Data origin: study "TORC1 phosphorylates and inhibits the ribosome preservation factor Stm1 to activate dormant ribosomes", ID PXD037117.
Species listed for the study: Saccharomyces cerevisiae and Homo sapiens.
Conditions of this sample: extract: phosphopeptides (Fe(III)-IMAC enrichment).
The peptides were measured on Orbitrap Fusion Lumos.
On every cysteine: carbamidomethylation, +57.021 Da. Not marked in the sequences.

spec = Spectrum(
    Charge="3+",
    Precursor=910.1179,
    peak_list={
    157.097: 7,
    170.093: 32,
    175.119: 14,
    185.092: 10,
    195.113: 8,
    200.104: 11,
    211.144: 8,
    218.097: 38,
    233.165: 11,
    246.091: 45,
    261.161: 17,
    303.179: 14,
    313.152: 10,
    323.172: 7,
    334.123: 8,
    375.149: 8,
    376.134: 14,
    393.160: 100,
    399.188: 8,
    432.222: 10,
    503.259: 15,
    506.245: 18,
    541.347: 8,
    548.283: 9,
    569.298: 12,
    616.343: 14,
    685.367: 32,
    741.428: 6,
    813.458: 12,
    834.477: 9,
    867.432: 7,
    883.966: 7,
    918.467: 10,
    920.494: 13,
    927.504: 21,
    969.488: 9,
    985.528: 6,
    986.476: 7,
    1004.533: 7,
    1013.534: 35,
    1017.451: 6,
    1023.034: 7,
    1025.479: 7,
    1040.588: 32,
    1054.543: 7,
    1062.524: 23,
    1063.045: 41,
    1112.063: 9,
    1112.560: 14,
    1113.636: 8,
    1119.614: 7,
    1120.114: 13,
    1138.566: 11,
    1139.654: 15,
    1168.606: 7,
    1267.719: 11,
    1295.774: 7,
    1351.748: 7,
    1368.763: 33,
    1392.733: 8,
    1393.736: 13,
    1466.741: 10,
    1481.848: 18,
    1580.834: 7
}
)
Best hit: NMFLVGEGDSVITQVLNKS[Phospho]LAEQR
Confidence: 0.99
Elemental formula: C114H191N32O41PS | Precursor error: +0.6 ppm | Intensity explained: 70% | Observed mass: 2727.332 Da | Stretches of unproven order: N1-M2, G6-E7, G8-I12, T13-V15, N17-S19
Fragment assignments: 157.097 [VG internal] | 175.119 [y1] | 218.097 [a2] | 233.165 [FL-CO internal] | 246.091 [b2] | 261.161 [FL internal] | 303.179 [y2] | 375.149 [b3-H2O] | 376.134 [b3-NH3] | 393.160 [b3] | 432.222 [y3] | 503.259 [y4] | 506.245 [b4] | 616.343 [y5] | 685.367 [y6-H3PO4] | 741.428 [y13-H3PO4²⁺] | 813.458 [y7-H3PO4] | 834.477 [y15-H3PO4²⁺] | 920.494 [y17-H3PO4²⁺] | 927.504 [y8-H3PO4] | 969.488 [y17²⁺] | 1013.534 [y19-H3PO4²⁺] | 1025.479 [y8] | 1040.588 [y9-H3PO4] | 1062.524 [y19²⁺] | 1112.063 [y20²⁺] | 1112.560 [y20²⁺ iso1] | 1119.614 [y21-H3PO4²⁺] | 1120.114 [y21-H3PO4²⁺ iso1] | 1138.566 [y9] | 1139.654 [y10-H3PO4] | 1168.606 [y21²⁺] | 1267.719 [y11-H3PO4] | 1368.763 [y12-H3PO4] | 1466.741 [y12] | 1481.848 [y13-H3PO4]